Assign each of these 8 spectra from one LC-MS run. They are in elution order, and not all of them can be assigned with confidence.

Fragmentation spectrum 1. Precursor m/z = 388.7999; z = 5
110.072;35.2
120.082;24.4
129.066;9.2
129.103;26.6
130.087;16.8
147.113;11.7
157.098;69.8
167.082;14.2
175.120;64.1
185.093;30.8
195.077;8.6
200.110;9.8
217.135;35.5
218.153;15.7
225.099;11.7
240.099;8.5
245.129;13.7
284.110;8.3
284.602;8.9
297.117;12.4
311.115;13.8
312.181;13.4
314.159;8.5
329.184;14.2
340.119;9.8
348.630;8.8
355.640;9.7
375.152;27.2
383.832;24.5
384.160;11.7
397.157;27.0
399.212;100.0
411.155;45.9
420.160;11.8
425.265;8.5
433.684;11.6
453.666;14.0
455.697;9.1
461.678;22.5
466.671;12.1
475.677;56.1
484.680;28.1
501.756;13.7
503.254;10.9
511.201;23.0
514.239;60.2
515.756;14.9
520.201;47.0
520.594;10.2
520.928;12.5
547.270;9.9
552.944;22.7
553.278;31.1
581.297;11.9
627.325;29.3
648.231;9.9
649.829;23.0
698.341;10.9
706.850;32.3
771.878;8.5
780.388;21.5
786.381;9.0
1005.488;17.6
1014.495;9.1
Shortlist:
- VPSPFNHRPGSHLDSHR (0.99)
Intensity explained: 40%
Peak labels: {"399.212": "y3", "175.120": "y1", "514.239": "y4", "110.072": "imm(H)", "706.850": "y12 2+", "553.278": "y14 3+ isotope", "627.325": "y5", "120.082": "imm(F)", "649.829": "y11 2+", "552.944": "y14 3+", "780.388": "y13 2+", "1005.488": "y9", "312.181": "y2", "520.928": "y13 3+ isotope", "581.297": "y10 2+", "503.254": "y9 2+", "698.341": "y12-NH3 2+", "520.594": "y13 3+", "200.110": "y3 2+", "771.878": "y13-NH3 2+"}

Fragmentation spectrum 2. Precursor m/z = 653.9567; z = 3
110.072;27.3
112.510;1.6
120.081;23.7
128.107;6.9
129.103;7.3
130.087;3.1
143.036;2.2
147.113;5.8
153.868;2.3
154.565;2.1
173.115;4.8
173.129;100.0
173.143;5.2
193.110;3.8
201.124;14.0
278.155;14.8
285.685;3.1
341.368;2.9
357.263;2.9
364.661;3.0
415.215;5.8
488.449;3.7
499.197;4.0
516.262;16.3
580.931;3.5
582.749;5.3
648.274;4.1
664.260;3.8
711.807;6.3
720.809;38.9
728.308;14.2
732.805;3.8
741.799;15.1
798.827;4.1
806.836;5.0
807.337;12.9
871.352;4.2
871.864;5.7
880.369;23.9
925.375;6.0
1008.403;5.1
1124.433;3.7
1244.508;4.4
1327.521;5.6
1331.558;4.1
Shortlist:
- SIFGDHRDEEEETHMK (0.90)
Intensity explained: 69%
Peak labels: {"173.129": "a2", "720.809": "y11 2+", "110.072": "imm(H)", "880.369": "y14 2+", "120.081": "imm(F)", "516.262": "y4", "278.155": "y2", "201.124": "b2", "129.103": "y1-H2O", "711.807": "y11-H2O 2+", "415.215": "y3", "147.113": "y1", "871.864": "y14-NH3 2+", "806.836": "y13 2+", "648.274": "p-NH3 3+", "499.197": "ETHM internal", "130.087": "y1-NH3"}

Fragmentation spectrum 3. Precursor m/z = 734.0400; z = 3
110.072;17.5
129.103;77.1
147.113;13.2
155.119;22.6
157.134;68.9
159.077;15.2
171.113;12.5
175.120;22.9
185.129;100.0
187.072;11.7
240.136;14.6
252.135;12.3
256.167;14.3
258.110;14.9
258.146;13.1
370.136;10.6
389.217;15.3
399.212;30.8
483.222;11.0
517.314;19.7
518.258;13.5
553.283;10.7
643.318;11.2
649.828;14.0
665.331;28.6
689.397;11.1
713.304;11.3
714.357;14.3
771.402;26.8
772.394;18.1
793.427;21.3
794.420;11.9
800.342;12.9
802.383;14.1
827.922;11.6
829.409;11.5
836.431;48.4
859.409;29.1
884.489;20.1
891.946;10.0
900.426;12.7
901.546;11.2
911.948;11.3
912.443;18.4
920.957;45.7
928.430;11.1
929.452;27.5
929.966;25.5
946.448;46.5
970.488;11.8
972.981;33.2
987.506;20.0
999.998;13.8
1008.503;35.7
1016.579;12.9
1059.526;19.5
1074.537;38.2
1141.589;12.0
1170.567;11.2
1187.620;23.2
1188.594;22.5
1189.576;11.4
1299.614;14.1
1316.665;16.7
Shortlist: none found

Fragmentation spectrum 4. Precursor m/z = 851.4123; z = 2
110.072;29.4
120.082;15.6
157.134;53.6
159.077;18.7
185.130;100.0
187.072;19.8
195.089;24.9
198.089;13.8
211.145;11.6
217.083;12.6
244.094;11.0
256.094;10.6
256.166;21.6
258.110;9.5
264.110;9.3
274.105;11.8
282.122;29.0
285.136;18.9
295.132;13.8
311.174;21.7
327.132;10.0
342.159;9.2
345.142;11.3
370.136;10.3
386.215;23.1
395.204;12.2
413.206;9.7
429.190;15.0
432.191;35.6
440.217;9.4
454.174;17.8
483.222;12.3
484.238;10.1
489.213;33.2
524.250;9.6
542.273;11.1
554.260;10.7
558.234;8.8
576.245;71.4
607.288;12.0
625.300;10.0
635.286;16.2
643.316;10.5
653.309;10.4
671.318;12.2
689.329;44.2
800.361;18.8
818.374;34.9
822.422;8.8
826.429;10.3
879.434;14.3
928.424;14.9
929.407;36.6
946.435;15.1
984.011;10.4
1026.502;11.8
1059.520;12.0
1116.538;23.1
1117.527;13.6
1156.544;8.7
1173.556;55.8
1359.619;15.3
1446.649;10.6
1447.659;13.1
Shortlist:
- LAASGEGGLQELSGHFE (0.99)
Intensity explained: 75%
Peak labels: {"185.130": "b2", "576.245": "y5", "1173.556": "y11", "157.134": "a2", "689.329": "y6", "929.407": "y8-NH3", "432.191": "y3", "818.374": "y7", "489.213": "y4", "110.072": "imm(H)", "282.122": "SGH internal", "195.089": "GH internal", "1116.538": "y10", "256.166": "b3", "187.072": "GE internal", "285.136": "HF internal", "800.361": "y7-H2O", "159.077": "AS internal", "120.082": "imm(F)", "1359.619": "y13", "946.435": "y8", "429.190": "SGHF internal", "928.424": "y8-H2O", "295.132": "y2", "1447.659": "y14 isotope", "395.204": "LSGH internal", "671.318": "y6-H2O", "1059.520": "y9", "274.105": "SGE internal", "345.142": "ASGE internal", "244.094": "GEG internal", "1446.649": "y14", "256.094": "SGE-H2O internal", "643.316": "b8", "625.300": "b8-H2O", "258.110": "QE internal", "264.110": "SGH-H2O internal", "342.159": "GHF internal", "558.234": "y5-H2O", "1156.544": "y11-NH3"}

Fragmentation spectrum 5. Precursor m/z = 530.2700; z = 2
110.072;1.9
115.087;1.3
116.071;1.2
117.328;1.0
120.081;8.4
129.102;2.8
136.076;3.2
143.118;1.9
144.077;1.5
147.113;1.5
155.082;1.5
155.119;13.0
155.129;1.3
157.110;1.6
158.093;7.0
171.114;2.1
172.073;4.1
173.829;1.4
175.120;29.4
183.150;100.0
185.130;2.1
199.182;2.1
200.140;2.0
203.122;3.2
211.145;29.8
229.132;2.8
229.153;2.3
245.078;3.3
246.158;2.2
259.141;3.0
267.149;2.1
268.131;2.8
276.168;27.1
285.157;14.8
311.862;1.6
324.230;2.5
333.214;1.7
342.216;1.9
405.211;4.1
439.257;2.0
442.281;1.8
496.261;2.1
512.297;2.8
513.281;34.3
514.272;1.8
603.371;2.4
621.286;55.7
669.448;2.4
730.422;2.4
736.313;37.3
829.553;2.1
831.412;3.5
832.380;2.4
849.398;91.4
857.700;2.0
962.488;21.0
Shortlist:
- PILDSEETR (0.99)
Intensity explained: 73%
Peak labels: {"183.150": "a2", "849.398": "y7", "621.286": "y5", "736.313": "y6", "211.145": "b2", "175.120": "y1", "276.168": "y2", "962.488": "y8", "158.093": "y1-NH3", "405.211": "y3", "259.141": "y2-NH3", "324.230": "b3", "832.380": "y7-NH3", "439.257": "b4", "157.110": "y1-H2O"}

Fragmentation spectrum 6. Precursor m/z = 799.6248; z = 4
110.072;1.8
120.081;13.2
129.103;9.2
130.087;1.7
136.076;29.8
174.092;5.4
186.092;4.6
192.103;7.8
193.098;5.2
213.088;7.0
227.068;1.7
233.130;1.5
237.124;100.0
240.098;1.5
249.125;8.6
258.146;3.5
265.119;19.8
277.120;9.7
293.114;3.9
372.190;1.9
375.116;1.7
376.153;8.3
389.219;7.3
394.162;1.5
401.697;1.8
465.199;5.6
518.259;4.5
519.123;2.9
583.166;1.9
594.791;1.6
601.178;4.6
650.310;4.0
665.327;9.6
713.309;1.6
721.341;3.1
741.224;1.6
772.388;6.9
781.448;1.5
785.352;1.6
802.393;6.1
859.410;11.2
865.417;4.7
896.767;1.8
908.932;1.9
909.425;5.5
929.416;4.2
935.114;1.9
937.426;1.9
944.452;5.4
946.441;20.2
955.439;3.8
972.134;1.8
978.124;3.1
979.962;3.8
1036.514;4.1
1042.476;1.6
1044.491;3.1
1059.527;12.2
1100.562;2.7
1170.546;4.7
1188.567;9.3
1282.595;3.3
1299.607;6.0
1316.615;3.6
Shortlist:
- TYEDGSDDLKLAASGEGGLQELSGHFENQK (0.99)
Intensity explained: 80%
Peak labels: {"237.124": "a2", "136.076": "imm(Y)", "946.441": "y8", "265.119": "b2", "120.081": "imm(F)", "1059.527": "y9", "859.410": "y7", "277.120": "FE internal", "665.327": "y5", "1188.567": "y10", "129.103": "y1-H2O", "249.125": "FE-CO internal", "376.153": "b3-H2O", "389.219": "y3", "772.388": "y14 2+", "802.393": "y6", "1299.607": "y11-NH3", "944.452": "y18 2+", "865.417": "y16 2+", "1170.546": "y10-H2O", "518.259": "y4", "929.416": "y8-NH3", "1036.514": "y20 2+", "650.310": "y11-NH3 2+", "293.114": "YE internal", "979.962": "y19 2+", "1316.615": "y11", "258.146": "y2-NH3", "1100.562": "y21 2+", "372.190": "y3-NH3", "908.932": "y17 2+", "401.697": "y6 2+", "110.072": "imm(H)", "375.116": "DGSD internal", "130.087": "y1-NH3", "594.791": "y10 2+", "785.352": "y6-NH3", "394.162": "b3"}

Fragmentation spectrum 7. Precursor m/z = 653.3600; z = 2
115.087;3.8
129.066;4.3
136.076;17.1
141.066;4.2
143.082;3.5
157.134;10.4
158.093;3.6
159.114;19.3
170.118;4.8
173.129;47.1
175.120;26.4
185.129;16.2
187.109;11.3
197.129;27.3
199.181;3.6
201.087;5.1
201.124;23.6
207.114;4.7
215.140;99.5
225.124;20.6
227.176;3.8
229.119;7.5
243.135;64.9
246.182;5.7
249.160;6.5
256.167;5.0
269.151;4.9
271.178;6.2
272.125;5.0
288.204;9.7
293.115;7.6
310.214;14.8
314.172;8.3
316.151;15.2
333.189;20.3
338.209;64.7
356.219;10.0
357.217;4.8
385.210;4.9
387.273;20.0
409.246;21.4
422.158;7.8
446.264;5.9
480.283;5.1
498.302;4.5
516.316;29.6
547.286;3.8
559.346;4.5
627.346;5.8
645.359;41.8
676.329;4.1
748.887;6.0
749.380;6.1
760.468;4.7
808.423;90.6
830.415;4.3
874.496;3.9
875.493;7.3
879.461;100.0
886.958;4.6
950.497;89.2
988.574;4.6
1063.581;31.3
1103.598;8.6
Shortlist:
- ELLAAYEEVIR (0.99)
Intensity explained: 75%
Peak labels: {"879.461": "y7", "215.140": "a2", "808.423": "y6", "950.497": "y8", "243.135": "b2", "338.209": "b3-H2O", "645.359": "y5", "1063.581": "y9", "516.316": "y4", "175.120": "y1", "201.124": "EV-CO internal", "409.246": "b4-H2O", "225.124": "b2-H2O", "387.273": "y3", "136.076": "imm(Y)", "185.129": "LA internal", "157.134": "LA-CO internal", "356.219": "b3", "288.204": "y2", "422.158": "YEE internal", "293.115": "YE internal", "229.119": "EV internal", "271.178": "y2-NH3", "627.346": "y5-H2O", "480.283": "b5-H2O", "256.167": "LAA internal", "498.302": "y4-H2O", "115.087": "AA-CO internal", "227.176": "LL internal", "158.093": "y1-NH3", "199.181": "LL-CO internal", "143.082": "AA internal"}

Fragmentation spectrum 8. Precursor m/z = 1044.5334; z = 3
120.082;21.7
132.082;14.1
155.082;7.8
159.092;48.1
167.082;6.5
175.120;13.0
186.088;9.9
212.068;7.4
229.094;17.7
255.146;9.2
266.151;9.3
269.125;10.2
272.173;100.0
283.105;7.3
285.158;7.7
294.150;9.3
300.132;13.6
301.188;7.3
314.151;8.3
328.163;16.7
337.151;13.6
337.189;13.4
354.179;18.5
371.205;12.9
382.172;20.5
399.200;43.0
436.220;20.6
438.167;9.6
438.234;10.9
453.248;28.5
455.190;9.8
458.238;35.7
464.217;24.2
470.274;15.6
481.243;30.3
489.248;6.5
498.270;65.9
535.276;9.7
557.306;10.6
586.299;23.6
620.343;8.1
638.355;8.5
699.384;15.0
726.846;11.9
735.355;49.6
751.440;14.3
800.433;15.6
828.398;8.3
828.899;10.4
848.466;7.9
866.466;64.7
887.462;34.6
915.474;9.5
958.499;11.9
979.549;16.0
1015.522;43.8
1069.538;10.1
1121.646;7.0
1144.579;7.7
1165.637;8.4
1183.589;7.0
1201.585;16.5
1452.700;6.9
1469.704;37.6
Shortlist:
- VANNVPPAATSLIDLWPGNGEGASTLQGEPR (0.99)
Intensity explained: 67%
Peak labels: {"272.173": "y2", "498.270": "b5", "735.355": "y15 2+", "159.092": "imm(W)", "1015.522": "y10", "399.200": "b4", "1469.704": "y15", "458.238": "y4", "887.462": "y8", "481.243": "b5-NH3", "586.299": "y5", "382.172": "b4-NH3", "229.094": "NN internal", "328.163": "NNV internal", "1201.585": "y12", "800.433": "y7", "470.274": "a5", "699.384": "y6", "300.132": "ANN internal", "337.189": "PPAA internal", "175.120": "y1", "371.205": "a4", "958.499": "y9", "726.846": "y15-NH3 2+", "438.234": "PPAAT internal", "828.899": "y16 2+ isotope", "269.125": "PGN internal", "186.088": "AN internal", "455.190": "PGNGE internal", "266.151": "PPA internal", "255.146": "y2-NH3", "828.398": "y16 2+", "155.082": "PG internal", "285.158": "b3"}

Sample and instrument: Sample organism: Homo sapiens. Fragmentation by HCD.